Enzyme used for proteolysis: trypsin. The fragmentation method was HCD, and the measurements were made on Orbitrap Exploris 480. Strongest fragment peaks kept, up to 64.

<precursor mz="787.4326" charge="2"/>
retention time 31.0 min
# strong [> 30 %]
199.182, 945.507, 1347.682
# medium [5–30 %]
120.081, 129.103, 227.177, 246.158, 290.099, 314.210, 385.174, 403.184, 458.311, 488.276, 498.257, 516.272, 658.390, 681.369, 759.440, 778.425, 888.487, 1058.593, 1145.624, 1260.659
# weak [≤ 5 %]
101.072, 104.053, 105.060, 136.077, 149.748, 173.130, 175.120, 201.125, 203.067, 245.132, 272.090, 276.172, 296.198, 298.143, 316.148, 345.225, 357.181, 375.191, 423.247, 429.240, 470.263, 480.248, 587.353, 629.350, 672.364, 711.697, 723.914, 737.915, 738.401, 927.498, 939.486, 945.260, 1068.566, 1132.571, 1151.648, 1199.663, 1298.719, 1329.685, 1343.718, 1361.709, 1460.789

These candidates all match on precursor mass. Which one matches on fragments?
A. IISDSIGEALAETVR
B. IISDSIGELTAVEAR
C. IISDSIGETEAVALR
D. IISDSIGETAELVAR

Result: D, IISDSIGETAELVAR.

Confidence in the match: very strong
Matched peaks: int. IS-CO at 173.13; y1 at 175.12; a2 at 199.18; int. IS at 201.13; int. SD at 203.07; b2 at 227.18; y2 at 246.16; int. SDS-H2O at 272.09; int. SDS at 290.10; b3-H2O at 296.20; b3 at 314.21; y3 at 345.23; int. ISDS at 403.18; b4 at 429.24; y4 at 458.31; a5 at 488.28; b5-H2O at 498.26; b5 at 516.27; y5 at 587.35; b6 at 629.35; y6 at 658.39; y7 at 759.44; p-H2O 2+ at 778.43; y8 at 888.49; y9-H2O at 927.50; y9 at 945.51; y10 at 1058.59; y11 at 1145.62; y12 at 1260.66; y13-H2O at 1329.69; y13 at 1347.68